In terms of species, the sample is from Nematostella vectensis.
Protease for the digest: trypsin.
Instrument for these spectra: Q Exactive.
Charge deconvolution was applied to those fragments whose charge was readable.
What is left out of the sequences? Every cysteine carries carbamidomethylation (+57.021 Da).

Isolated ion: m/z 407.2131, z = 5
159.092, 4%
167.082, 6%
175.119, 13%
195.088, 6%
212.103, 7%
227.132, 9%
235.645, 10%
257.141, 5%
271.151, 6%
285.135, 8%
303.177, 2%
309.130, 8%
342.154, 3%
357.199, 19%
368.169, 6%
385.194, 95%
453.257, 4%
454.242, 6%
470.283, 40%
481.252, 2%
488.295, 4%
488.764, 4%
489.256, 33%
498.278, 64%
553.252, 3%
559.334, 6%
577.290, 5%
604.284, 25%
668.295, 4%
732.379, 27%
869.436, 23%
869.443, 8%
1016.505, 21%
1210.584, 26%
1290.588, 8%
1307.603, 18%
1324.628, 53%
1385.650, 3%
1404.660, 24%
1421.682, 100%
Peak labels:
- y11, 1421.682
- b3, 385.194
- b4, 498.278
- y10, 1324.628
- a4, 470.283
- y3, 489.256
- y5, 732.379
- y9, 1210.584
- y4, 604.284
- y11-NH3, 1404.660
- y6, 869.436
- y7, 1016.505
- a3, 357.199
- y10-NH3, 1307.603
- y1, 175.119
- internal-NGH, 309.130
- internal-HF, 285.135
- internal-PN, 212.103
- b2, 271.151
- internal-GH, 195.088
- b3-NH3, 368.169
- internal-HF-CO, 257.141
- y8++, 577.290
- W immonium, 159.092
- internal-PNGHF, 553.252
- internal-GHF, 342.154
- y2, 303.177
- b4-NH3, 481.252
Putative peptide: RNNIIPNGHFHKDWQR
Chance of being right: 0.99
Close rivals: nothing close
Formula: C90H134N32O23; Theoretical neutral mass: 2031.0300 Da; Share of listed intensity explained: 90%; Observed mass: 2031.029 Da